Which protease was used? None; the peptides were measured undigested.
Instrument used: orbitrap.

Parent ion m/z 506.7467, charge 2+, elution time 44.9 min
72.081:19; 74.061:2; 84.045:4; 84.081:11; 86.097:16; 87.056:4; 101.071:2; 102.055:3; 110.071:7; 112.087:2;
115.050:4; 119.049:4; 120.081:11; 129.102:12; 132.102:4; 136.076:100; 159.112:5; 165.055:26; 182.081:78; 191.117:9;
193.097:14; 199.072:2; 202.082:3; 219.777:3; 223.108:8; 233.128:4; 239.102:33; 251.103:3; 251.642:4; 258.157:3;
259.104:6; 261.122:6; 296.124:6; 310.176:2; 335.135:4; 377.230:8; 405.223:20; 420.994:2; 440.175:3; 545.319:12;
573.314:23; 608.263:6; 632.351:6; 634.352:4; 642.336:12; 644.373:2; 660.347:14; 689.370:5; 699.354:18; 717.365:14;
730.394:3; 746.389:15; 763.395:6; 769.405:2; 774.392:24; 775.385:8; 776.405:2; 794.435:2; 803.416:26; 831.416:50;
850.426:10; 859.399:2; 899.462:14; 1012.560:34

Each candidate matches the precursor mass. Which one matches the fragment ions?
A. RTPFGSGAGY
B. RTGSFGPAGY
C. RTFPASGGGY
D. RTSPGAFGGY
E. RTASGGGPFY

C; RTFPASGGGY. Number of matched b and y ions: 5 for A, 5 for B, 12 for C, 7 for D and 3 for E.

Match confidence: 99%
Peak labels:
74.061 Imm-T
87.056 internal GG-CO
112.087 Imm-R-NH3
115.050 internal GG
120.081 Imm-F
136.076 Imm-Y
182.081 y1
202.082 internal SGG
239.102 y2
258.157 b2
259.104 internal SGGG
296.124 y3
335.135 y4-H2O
377.230 a3
405.223 b3
440.175 y5
545.319 a5
573.314 b5
608.263 y7
632.351 a6
642.336 b6-H2O
660.347 b6
689.370 a7
699.354 b7-H2O
717.365 b7
746.389 a8
774.392 b8
803.416 a9
831.416 b9